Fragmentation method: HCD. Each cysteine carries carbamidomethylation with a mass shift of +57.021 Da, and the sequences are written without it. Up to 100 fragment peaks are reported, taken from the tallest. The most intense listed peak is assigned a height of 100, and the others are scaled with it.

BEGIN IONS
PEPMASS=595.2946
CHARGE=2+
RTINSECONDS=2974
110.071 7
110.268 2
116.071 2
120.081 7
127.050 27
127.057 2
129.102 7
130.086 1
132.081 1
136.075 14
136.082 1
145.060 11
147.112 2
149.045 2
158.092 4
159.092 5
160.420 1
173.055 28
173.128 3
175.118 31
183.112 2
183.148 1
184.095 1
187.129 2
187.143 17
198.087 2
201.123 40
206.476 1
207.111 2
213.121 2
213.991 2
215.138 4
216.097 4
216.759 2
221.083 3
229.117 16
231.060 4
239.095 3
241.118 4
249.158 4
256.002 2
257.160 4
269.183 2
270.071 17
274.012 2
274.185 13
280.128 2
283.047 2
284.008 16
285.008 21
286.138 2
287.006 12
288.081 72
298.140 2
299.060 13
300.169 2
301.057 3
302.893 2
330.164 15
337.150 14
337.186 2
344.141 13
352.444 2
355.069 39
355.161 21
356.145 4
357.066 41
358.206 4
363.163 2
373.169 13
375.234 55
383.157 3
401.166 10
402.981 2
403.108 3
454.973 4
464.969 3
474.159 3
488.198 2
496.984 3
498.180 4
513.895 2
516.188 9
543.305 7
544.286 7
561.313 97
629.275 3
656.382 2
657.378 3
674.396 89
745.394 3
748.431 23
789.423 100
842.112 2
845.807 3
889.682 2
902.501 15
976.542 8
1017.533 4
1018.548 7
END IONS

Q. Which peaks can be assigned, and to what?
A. 145.06 a2; 158.09 y1-NH3; 159.09 imm(W); 173.06 b2; 173.13 internal TV-CO; 175.12 y1; 183.11 internal TV-H2O; 201.12 internal TV; 229.12 internal DL; 231.06 internal DD; 257.16 y2-NH3; 270.07 b3-H2O; 274.19 y2; 288.08 b3; 300.17 internal LW; 344.14 internal DDL; 358.21 y3-NH3; 373.17 a4; 375.23 y3; 383.16 b4-H2O; 401.17 b4; 488.20 a5; 498.18 b5-H2O; 516.19 b5; 543.31 y4-H2O; 544.29 y4-NH3; 561.31 y4; 629.28 b6; 656.38 y5-H2O; 674.40 y5; 789.42 y6; 902.50 y7; 1017.53 y8

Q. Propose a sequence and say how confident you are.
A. GDDLDLWTVR (99%)

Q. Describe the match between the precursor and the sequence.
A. Error -2.4 ppm vs. calculated m/z 595.2960.

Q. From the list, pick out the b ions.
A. b2, b3, b4, b5 and b6.

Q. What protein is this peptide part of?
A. Stromal cell-derived factor 2-like protein 1 (SDF2L1, Q9HCN8), residues 139 to 148.

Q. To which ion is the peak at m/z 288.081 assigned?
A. Identity of m/z 288.081: b3 - the first 3 residues (GDD), charge 1+.